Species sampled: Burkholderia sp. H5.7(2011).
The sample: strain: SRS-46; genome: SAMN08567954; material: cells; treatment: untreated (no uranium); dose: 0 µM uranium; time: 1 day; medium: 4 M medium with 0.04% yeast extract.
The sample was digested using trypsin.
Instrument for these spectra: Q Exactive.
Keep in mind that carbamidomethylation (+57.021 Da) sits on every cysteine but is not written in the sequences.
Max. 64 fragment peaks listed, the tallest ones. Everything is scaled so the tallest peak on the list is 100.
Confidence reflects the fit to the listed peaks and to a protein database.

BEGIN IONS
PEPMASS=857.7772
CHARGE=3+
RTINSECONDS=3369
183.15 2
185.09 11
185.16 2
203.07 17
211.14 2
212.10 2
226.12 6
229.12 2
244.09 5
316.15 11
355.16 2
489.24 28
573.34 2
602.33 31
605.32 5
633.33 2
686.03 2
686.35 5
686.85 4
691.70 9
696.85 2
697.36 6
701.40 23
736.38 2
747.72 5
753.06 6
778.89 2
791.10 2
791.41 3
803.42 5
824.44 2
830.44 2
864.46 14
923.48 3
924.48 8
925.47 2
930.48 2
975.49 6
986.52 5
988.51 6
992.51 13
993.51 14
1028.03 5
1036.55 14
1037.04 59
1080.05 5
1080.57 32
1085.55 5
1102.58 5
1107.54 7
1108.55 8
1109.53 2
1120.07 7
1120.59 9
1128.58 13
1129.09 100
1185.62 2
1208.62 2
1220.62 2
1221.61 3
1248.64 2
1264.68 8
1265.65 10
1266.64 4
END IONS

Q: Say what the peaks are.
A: 602.33 (y5), 489.24 (y4), 701.40 (y6), 203.07 (b2), 864.46 (y7), 993.51 (y8 13C), 1036.55 (y17++), 992.51 (y8), 1128.58 (y19++), 316.15 (b3), 1108.55 (y9 13C), 1107.54 (y9), 1120.07 (y19-NH3++), 975.49 (y8-NH3), 1080.05 (y18++), 1028.03 (y17-NH3++), 355.16 (int PQE), 1220.62 (y10)

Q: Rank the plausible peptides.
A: SDLPSPQEIRDILDQYVIGQER
Estimated probability: 99%

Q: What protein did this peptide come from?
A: ATP-dependent Clp protease ATP-binding subunit ClpX (clpX, A0A0J5ZKP2, Burkholderia cepacia), residues 64 to 85; it is shared, with other genes numbering 1.

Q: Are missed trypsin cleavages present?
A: 1 in total, after R10.

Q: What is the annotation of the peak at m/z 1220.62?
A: m/z 1220.62 is identified as y10, representing the last 10 residues (LDQYVIGQER), charge 1+.

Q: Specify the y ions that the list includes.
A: y4, y5, y6, y7, y8, y9, y10, y17, y18 and y19.